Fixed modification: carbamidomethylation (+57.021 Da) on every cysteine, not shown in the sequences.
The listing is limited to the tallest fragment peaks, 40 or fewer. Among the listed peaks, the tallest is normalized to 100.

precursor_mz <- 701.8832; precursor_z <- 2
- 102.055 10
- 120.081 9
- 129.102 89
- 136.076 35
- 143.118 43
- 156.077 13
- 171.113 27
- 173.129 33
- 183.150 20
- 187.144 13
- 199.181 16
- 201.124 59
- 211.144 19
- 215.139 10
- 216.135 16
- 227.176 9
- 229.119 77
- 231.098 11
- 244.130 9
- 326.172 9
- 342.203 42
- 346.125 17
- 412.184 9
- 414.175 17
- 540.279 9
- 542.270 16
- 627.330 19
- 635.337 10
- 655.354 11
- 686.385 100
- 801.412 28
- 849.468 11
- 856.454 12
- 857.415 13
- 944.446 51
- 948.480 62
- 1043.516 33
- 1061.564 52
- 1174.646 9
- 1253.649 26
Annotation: none
Possible sequences: unassigned
Observed mass: 1401.752 Da

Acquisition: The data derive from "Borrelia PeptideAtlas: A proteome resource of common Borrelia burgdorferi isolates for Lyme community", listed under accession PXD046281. The sample comes from Borreliella burgdorferi. Sample details: run type: fraction series; strain: B31-5A4; extract: total proteome, high pH reversed-phase fractionation; fraction: fraction 1.